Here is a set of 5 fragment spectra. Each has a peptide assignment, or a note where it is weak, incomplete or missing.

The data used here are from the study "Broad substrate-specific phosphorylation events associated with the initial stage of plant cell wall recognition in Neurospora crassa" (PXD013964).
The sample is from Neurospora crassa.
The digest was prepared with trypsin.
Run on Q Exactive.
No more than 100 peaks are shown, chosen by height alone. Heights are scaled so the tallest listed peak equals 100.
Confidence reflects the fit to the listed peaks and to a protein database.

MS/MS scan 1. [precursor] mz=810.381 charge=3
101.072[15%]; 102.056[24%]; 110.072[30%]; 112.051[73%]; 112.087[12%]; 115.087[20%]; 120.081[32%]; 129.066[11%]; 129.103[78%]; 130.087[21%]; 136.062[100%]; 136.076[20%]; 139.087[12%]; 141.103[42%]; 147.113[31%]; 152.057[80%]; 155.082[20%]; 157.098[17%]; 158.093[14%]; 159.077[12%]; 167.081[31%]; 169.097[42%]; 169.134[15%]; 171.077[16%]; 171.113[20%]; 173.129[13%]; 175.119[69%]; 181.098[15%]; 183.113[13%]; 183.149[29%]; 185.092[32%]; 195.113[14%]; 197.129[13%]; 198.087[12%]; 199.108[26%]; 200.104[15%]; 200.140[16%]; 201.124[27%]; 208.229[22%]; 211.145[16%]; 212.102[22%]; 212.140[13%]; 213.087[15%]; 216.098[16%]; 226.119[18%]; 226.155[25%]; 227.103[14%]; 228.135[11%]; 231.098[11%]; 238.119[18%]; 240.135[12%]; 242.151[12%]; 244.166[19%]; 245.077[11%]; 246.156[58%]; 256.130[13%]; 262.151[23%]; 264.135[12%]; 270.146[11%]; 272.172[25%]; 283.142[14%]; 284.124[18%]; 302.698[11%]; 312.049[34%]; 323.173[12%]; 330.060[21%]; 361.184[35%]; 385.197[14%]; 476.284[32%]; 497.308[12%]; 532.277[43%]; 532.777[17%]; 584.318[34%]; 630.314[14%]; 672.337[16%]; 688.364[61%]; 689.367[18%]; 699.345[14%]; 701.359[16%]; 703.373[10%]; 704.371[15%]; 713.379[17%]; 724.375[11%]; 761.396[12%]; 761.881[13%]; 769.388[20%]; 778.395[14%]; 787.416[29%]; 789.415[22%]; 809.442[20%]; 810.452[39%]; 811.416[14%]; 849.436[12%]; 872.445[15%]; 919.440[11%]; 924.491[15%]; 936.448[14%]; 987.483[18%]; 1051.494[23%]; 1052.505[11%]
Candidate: KPSIAPS(+79.97)TTSTNLDM(+15.99)TPDSLTR - 30%; else KPSIAPSTTS(+79.97)TNLDM(+15.99)TPDSLTR - 20%; else KPSIAPSTTST(+79.97)NLDM(+15.99)TPDSLTR - 15%; else KPSIAPST(+79.97)TSTNLDM(+15.99)TPDSLTR - 10%; else anything else - 25%
What each peak is, assuming the first: 112.087 Imm-R-NH3, 157.098 b3^2, 158.093 y1-NH3, 175.119 y1, 226.155 b2, 476.284 y4, 497.308 b5, 688.364 y6, 689.367 y6 isotope, 789.415 y7, 872.445 y8-CH4SO, 936.448 y8, 987.483 y9-CH4SO

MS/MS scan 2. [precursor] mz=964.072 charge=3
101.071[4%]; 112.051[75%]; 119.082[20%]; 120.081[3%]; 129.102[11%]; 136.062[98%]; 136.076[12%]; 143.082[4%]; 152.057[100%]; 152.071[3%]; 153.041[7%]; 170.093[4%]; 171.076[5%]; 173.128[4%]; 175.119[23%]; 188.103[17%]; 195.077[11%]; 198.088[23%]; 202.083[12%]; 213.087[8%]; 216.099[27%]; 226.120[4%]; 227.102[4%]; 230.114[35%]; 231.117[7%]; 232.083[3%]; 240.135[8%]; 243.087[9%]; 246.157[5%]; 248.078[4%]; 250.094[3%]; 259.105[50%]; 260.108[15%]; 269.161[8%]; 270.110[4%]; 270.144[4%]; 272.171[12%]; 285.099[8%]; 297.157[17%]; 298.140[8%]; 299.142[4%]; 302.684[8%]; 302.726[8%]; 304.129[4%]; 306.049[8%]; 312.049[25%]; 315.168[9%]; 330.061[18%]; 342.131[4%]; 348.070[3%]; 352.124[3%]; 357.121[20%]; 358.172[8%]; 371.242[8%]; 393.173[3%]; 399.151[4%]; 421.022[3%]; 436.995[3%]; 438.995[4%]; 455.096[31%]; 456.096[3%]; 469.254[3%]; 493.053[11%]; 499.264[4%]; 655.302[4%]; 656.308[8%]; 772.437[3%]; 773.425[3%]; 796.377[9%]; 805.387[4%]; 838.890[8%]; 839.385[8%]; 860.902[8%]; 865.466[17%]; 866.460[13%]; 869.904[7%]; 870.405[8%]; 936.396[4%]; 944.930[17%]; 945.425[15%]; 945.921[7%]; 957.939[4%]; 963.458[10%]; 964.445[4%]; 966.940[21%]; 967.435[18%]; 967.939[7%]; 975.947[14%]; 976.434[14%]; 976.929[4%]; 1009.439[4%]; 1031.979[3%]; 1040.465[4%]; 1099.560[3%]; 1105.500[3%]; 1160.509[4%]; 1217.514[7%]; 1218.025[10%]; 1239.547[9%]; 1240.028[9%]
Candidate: NTVGTEEEPDESTAGYDEQARPT(+79.97)SAR - 60%; else NTVGTEEEPDESTAGYDEQARPTS(+79.97)AR - 20%; else anything else - 20%
What each peak is, assuming the first: 101.071 Imm-Q, 136.076 Imm-Y, 175.119 y1, 188.103 a2, 198.088 b2-H2O, 216.099 b2, 246.157 y2, 297.157 b3-H2O, 298.140 b3-NH3, 299.142 b3-NH3 isotope, 315.168 b3, 499.264 y9-H3PO4^2, 796.377 y15-H3PO4^2, 860.902 y16-H3PO4^2, 966.940 y18-H3PO4^2, 967.435 y18-H3PO4^2 isotope, 967.939 y18-H3PO4^2 2nd isotope, 1160.509 y21-H3PO4^2, 1239.547 y23-H3PO4^2

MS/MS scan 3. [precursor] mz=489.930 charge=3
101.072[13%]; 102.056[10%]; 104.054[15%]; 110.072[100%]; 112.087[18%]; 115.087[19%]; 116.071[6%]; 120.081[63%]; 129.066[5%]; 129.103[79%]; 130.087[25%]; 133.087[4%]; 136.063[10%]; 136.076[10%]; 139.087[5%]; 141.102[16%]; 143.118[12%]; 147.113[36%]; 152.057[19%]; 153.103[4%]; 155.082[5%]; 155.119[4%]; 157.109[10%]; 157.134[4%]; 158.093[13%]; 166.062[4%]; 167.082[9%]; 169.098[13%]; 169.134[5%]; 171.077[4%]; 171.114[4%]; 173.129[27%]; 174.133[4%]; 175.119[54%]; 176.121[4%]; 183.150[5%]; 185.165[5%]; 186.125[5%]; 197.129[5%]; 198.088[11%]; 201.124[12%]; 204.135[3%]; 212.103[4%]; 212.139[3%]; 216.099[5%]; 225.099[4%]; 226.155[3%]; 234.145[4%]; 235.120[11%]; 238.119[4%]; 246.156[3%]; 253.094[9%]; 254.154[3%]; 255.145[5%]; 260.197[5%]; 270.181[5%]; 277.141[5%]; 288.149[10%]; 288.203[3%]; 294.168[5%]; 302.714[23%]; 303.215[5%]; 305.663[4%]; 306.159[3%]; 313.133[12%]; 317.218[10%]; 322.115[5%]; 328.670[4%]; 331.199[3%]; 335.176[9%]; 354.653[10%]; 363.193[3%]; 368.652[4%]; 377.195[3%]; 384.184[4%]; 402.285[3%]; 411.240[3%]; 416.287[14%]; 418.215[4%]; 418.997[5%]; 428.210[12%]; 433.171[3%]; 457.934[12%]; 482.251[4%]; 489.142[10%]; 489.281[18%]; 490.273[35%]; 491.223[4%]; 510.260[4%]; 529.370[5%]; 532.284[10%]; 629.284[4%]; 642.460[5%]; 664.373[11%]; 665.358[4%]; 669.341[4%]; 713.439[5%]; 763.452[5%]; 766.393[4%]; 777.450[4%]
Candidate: RMS(+79.97)ASNVLIVGLK - 65%; else RMSAS(+79.97)NVLIVGLK - 35%
What each peak is, assuming the first: 104.054 Imm-M, 112.087 Imm-R-NH3, 129.103 y1-H2O, 130.087 y1-NH3, 136.063 b2-NH3^2, 147.113 y1, 260.197 y2, 288.149 b2, 317.218 y3, 416.287 y4, 428.210 b4-H3PO4, 529.370 y5, 629.284 b6-H3PO4, 642.460 y6

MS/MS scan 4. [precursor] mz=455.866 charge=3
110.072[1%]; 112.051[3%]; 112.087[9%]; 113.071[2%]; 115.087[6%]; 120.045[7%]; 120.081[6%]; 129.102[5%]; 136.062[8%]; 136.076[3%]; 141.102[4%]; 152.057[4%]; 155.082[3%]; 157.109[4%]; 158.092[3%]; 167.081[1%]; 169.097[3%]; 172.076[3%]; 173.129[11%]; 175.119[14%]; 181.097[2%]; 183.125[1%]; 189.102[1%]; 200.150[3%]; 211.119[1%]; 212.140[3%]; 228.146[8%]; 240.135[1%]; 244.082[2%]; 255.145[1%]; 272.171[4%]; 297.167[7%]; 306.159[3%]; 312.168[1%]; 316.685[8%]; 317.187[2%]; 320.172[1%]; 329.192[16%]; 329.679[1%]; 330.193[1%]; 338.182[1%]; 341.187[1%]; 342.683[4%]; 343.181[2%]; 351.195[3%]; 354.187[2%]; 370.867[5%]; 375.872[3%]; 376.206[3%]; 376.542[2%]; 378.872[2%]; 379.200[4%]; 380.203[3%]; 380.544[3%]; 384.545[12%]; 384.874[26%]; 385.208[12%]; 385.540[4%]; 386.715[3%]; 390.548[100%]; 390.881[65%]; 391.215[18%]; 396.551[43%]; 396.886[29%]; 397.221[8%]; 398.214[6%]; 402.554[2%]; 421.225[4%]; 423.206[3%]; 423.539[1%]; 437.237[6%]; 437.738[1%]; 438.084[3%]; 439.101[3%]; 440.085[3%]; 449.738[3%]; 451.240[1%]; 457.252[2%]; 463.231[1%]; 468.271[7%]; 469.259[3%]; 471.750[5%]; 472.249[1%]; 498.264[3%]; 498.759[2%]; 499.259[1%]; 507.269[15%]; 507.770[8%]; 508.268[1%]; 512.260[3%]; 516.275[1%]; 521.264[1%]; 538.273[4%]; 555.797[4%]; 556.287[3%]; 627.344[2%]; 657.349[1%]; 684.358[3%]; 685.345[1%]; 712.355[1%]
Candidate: RAS(+79.97)TAS(+79.97)FRGPR - 98%
Matched intensity: 19%
What each peak is: 112.087 Imm-R-NH3, 120.081 Imm-F, 157.109 y1-H2O, 158.092 y1-NH3, 175.119 y1, 200.150 a2, 211.119 b2-NH3, 228.146 b2, 255.145 y2-NH3, 272.171 y2, 297.167 b3-H3PO4, 312.168 y3-NH3, 316.685 y5^2, 317.187 y5^2 isotope, 329.192 y3, 330.193 y3 isotope, 351.195 y6-H3PO4^2, 386.715 y7-H3PO4^2, 398.214 b4-H3PO4, 423.206 prec-H3PO4^3, 423.539 prec-H3PO4^3 isotope, 437.237 y8-H3PO4^2, 437.738 y8-H3PO4^2 isotope, 468.271 y4-NH3, 469.259 b5-H3PO4

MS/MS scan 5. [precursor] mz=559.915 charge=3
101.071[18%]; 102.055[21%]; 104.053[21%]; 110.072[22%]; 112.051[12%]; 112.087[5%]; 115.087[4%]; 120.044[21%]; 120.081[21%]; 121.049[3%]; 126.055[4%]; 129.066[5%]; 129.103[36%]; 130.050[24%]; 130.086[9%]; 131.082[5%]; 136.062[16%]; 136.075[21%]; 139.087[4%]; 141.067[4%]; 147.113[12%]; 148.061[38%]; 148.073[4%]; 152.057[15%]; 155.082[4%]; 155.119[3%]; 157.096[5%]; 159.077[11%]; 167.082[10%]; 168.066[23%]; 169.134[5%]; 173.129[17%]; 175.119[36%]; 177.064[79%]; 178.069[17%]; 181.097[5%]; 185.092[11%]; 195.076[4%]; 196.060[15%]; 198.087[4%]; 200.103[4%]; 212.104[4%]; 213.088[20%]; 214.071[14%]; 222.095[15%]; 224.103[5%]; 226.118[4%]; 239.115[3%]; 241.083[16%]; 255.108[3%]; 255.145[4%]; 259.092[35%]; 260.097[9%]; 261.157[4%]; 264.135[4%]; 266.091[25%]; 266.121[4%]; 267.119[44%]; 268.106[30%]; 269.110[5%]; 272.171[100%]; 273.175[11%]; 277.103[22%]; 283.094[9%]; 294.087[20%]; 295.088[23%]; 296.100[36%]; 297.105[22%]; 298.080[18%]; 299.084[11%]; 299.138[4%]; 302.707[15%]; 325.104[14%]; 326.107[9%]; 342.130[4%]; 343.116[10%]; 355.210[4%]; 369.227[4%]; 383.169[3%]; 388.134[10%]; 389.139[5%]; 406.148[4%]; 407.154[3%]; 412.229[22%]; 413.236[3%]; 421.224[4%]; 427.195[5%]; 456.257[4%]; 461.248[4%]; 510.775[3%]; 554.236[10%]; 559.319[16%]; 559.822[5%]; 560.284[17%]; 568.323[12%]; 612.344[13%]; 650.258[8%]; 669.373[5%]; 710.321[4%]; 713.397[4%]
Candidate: MYGTGTGAQTGVTT(+79.97)PR - 85%; else MYGTGTGAQTGVT(+79.97)TPR - 10%
Matched intensity: 25%
What each peak is, assuming the first: 101.071 Imm-Q, 104.053 Imm-M, 112.087 Imm-R-NH3, 136.075 Imm-Y, 175.119 y1, 255.145 y2-NH3, 267.119 a2, 272.171 y2, 273.175 y2 isotope, 277.103 b2-H2O, 355.210 y3-H3PO4, 421.224 y8-H3PO4^2, 456.257 y4-H3PO4, 554.236 y4, 612.344 y6-H3PO4, 650.258 b7-H2O, 710.321 y6, 713.397 y7-H3PO4